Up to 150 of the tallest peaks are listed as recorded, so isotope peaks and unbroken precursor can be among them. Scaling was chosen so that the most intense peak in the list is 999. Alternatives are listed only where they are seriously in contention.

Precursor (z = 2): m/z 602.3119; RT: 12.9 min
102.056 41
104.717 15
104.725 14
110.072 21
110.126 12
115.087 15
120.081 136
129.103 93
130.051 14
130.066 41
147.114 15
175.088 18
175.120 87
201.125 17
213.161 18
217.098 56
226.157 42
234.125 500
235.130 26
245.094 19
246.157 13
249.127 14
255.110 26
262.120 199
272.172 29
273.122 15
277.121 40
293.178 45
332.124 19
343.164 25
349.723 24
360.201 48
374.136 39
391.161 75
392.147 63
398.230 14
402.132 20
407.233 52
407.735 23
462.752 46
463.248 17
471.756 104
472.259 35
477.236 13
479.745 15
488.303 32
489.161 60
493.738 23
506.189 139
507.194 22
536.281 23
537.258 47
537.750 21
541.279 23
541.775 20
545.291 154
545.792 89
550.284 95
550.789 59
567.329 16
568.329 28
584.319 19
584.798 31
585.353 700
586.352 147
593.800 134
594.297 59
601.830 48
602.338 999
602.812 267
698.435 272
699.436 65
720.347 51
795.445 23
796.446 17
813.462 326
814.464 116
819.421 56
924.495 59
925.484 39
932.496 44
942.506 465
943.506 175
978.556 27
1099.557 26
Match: NFEDLPKNAR - almost certain
PTMs: none
Formula: C52H82N16O17
Calculated monoisotopic mass: 1202.6044 Da
Share of listed intensity explained: 66%
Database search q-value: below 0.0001
Protein: Adenylosuccinate synthetase (purA, A0A8S0WE23)
Location: 385-394
Neutral mass: 1202.609 Da
Matched peaks: immonium E = 102.056; immonium F = 120.081; y1 = 175.120; int. PK = 226.157; a2 = 234.125; a2 iso1 = 235.130; b2-NH3 = 245.094; y2 = 246.157; int. FE-CO = 249.127; b2 = 262.120; int. FE = 277.121; y5 2+ = 293.178; y6 2+ = 349.723; y3 = 360.201; b3-NH3 = 374.136; b3 = 391.161; int. FED = 392.147; y7-H2O 2+ = 398.230; y7 2+ = 407.233; y7 2+ iso1 = 407.735; y8-H2O 2+ = 462.752; y8 2+ = 471.756; y8 2+ iso1 = 472.259; b4-NH3 = 489.161; b4 = 506.189; b4 iso1 = 507.194; y9-H2O 2+ = 536.281; y9 2+ = 545.291; y9 2+ iso1 = 545.792; y5-NH3 = 568.329; y5 = 585.353; y5 iso1 = 586.352; parent-NH3 2+ = 593.800; parent-NH3 2+ iso1 = 594.297; y6 = 698.435; y6 iso1 = 699.436; y7-H2O = 795.445; y7-H2O iso1 = 796.446; y7 = 813.462; y7 iso1 = 814.464; y8-H2O = 924.495; y8-NH3 = 925.484; y8 = 942.506; y8 iso1 = 943.506

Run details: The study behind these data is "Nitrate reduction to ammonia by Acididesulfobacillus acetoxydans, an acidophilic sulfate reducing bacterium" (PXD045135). In terms of species, the sample is from Acididesulfobacillus acetoxydans. Experimental condition: strain: DSM 29876; material: cells; medium: anoxic basal medium with glycerol and yeast extract; time: mid-exponential phase; treatment: sulfate as electron acceptor (20 mM sulfate). The digestion used trypsin. Fragmentation: HCD; instrument: Orbitrap Exploris 480.